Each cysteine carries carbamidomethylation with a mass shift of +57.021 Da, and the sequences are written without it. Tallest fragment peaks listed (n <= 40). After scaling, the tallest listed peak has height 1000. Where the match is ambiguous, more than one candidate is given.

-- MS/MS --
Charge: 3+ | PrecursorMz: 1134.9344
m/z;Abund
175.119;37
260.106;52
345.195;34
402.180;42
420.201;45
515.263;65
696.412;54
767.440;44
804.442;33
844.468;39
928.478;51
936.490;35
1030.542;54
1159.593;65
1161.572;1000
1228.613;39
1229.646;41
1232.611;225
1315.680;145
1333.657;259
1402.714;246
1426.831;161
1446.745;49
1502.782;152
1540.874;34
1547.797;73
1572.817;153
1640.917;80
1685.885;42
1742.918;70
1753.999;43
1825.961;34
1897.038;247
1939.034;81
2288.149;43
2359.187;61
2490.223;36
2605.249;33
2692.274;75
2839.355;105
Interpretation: LDVSTTESLLIDKAQQLTLTAPEMTALVGGMR
Est. probability: 90%
Modifications: none; Formula: C146H252N38O50S2; Monoisotopic mass: 3401.7786 Da; Precursor mass error: +0.8 ppm; Explained intensity: 45%; Cleavages seen: 9 of 31; Species: Escherichia coli; Neutral mass: 3401.781 Da; Order not fixed by the main ion series: L1-Q16, P22-M24, T25-V28, G29-M31
Peaks accounted for: 175.119 = y1 | 420.201 = y4 | 804.442 = y8 | 1161.572 = y11 | 1232.611 = y12 | 1333.657 = y13 | 1446.745 = y14 | 1547.797 = y15 | 1742.918 = b16 | 1939.034 = b18-H2O

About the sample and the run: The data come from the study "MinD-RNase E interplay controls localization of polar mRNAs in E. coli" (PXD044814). The sample analysed here came from Escherichia coli. Enzyme: trypsin. These spectra were measured on Q Exactive Plus. Fragment peaks have been charge-reduced to 1+ wherever their charge could be determined.